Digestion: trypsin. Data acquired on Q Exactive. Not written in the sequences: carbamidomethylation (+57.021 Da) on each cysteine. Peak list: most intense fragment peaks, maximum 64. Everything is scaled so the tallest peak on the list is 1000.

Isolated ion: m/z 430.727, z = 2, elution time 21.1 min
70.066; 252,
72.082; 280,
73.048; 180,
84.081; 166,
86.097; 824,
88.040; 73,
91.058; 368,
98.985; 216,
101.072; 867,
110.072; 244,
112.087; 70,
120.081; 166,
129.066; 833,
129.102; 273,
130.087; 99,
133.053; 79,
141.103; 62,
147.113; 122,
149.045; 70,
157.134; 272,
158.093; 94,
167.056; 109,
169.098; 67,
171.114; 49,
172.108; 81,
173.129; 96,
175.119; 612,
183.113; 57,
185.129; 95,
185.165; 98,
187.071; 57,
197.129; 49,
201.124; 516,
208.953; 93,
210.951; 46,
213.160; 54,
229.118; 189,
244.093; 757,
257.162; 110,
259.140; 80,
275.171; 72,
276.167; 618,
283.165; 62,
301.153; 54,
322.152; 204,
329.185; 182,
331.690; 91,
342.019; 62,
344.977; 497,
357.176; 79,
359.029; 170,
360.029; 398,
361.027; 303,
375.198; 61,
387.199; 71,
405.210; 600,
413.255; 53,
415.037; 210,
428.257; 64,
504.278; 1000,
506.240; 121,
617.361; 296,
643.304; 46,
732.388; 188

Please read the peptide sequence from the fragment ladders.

The 2+ precursor at m/z 430.727 corresponds to a neutral mass of 859.439 Da.

For the y series, read from the C-terminus and start from water plus a proton (19.018):
y1 175.119: +156.101 = R
y2 276.167: +101.048 = T
y3 405.210: +129.043 = E
y4 504.278: +99.068 = V
y5 617.361: +113.083 = L/I
y6 732.388: +115.027 = D
Gap between the last y ion and the whole peptide (MH+): 128.06 = a gap consistent with Q, or A + G

b ladder (N-terminus first), start = proton (1.007):
b 129.066: +128.059 = a gap consistent with Q, or A + G
b 244.093: +115.027 = D
b 357.176: +113.083 = L/I

From these steps alone: {128.059}DLVETR. Leu and Ile weigh the same, so both are written L.

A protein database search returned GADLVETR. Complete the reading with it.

GA accounts for the 128.059 gap (calc. 128.059).
Peptide mass: 859.440 Da (calculated).

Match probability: 99%
Annotation:
y1: 175.12
y2: 276.17
y3: 405.21
y4: 504.28
y5: 617.36
y6: 732.39
b2: 129.07
b3: 244.09
b4: 357.18
y1-NH3: 158.09
y2-NH3: 259.14
y3-H2O: 387.20
a2: 101.07
a4: 329.19
int LV-CO: 185.17
int AD: 187.07
int DL-CO: 201.12
int LV: 213.16
int DL: 229.12
immonium V: 72.08
immonium L/I: 86.10
immonium D: 88.04
immonium R-NH3: 112.09